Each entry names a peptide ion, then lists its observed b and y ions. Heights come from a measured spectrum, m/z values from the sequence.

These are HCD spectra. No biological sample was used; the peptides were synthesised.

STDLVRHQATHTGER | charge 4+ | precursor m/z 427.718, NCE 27
  [175.12,50] (y1)
  [189.09,120] (b2)
  [231.62,10] (y4^2)
  [300.15,40] (y5^2)
  [304.11,20] (b3)
  [350.67,30] (y6^2)
  [361.18,60] (y3)
  [386.19,10] (y7^2)
  [398.20,40] (y10^3)
  [416.21,50] (b11^3)
  [431.23,140] (y11^3)
  [450.22,10] (y8^2)
  [462.23,110] (y4)
  [468.92,170] (y12^3)
  [469.25,130] (b8^2)
  [507.26,999] (y13^3)
  [518.75,30] (y9^2)
  [540.94,310] (y14^3)
  [555.29,10] (b10^2)
  [596.80,30] (y10^2)
  [599.29,70] (y5)
  [646.33,70] (y11^2)
  [700.34,50] (y6)
  [702.88,20] (y12^2)
  [771.37,20] (y7)

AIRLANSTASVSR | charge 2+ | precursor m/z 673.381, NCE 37
  [175.12,919] (y1)
  [185.13,539] (b2)
  [262.15,170] (y2)
  [341.23,430] (b3)
  [361.22,60] (y3)
  [414.24,30] (b8^2)
  [448.25,90] (y4)
  [454.31,70] (b4)
  [493.27,50] (b10^2)
  [519.29,150] (y5)
  [525.35,90] (b5)
  [581.32,220] (y11^2)
  [620.34,150] (y6)
  [637.86,80] (y12^2)
  [639.39,170] (b6)
  [707.37,340] (y7)
  [726.43,120] (b7)
  [821.41,519] (y8)
  [827.47,180] (b8)
  [892.45,999] (y9)
  [898.51,250] (b9)
  [985.54,430] (b10)
  [1005.53,889] (y10)
  [1084.61,150] (b11)
  [1171.64,130] (b12)

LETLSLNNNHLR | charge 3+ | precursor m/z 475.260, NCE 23
  [175.12,20] (y1)
  [243.13,310] (b2)
  [288.20,20] (y2)
  [344.18,50] (b3)
  [384.20,30] (y6^2)
  [425.26,20] (y3)
  [440.74,50] (y7^2)
  [484.26,340] (y8^2)
  [539.30,20] (y4)
  [540.80,160] (y9^2)
  [591.32,999] (y10^2)
  [653.35,20] (y5)
  [655.84,190] (y11^2)
  [767.39,50] (y6)
  [880.47,20] (y7)
  [967.51,60] (y8)

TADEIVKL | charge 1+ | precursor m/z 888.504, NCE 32
  [173.09,80] (b2)
  [260.20,370] (y2)
  [288.12,280] (b3)
  [359.27,200] (y3)
  [417.16,999] (b4)
  [472.35,50] (y4)
  [530.25,470] (b5)
  [601.39,40] (y5)
  [629.31,120] (b6)

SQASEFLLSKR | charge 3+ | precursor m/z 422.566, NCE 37
  [175.12,440] (y1)
  [216.10,290] (b2)
  [252.17,40] (y4^2)
  [287.14,40] (b3)
  [303.21,90] (y2)
  [308.71,50] (y5^2)
  [382.24,70] (y6^2)
  [390.25,639] (y3)
  [490.28,50] (y8^2)
  [503.33,999] (y4)
  [616.41,609] (y5)
  [763.48,430] (y6)
  [892.53,110] (y7)
  [979.56,60] (y8)

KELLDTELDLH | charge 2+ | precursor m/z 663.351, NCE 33
  [156.08,999] (y1)
  [258.14,100] (b2)
  [269.16,380] (y2)
  [371.23,120] (b3)
  [384.19,120] (y3)
  [484.31,50] (b4)
  [497.27,60] (y4)
  [599.34,50] (b5)
  [626.31,20] (y5)
  [727.36,50] (y6)
  [829.43,30] (b7)
  [842.39,80] (y7)
  [942.51,10] (b8)
  [955.47,60] (y8)
  [1057.54,70] (b9)
  [1068.56,50] (y9)
  [1170.63,20] (b10)
  [1197.60,20] (y10)